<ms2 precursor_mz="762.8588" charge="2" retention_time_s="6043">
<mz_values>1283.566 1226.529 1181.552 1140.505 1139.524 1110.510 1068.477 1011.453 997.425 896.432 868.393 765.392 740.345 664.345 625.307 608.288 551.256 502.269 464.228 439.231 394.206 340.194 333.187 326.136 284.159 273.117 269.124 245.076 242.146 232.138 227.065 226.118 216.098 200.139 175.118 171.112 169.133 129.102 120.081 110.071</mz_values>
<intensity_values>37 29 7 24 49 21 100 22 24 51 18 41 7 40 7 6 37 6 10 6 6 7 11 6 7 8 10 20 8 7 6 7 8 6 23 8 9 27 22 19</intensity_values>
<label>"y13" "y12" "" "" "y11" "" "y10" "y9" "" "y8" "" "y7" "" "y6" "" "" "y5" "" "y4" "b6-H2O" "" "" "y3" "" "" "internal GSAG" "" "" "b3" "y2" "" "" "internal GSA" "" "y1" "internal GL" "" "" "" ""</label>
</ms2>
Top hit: AGLGSAGDMTLSMTGR
Reliability: 99%
PTMs: none; Monoisotopic mass: 1523.7072 Da; Mass error: -2.7 ppm; Order taken from the database: A1-L3

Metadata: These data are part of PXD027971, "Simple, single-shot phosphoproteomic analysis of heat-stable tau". Organisms in this study: Macaca mulatta and Rattus norvegicus. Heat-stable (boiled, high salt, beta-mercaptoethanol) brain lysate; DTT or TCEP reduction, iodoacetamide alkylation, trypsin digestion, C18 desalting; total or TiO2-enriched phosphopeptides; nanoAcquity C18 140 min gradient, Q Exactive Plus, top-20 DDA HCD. The sample: material: dorsolateral prefrontal cortex; time: 7 years of age; age group: young; extract: heat-stable fraction, total lysate (unenriched). The protease used was trypsin.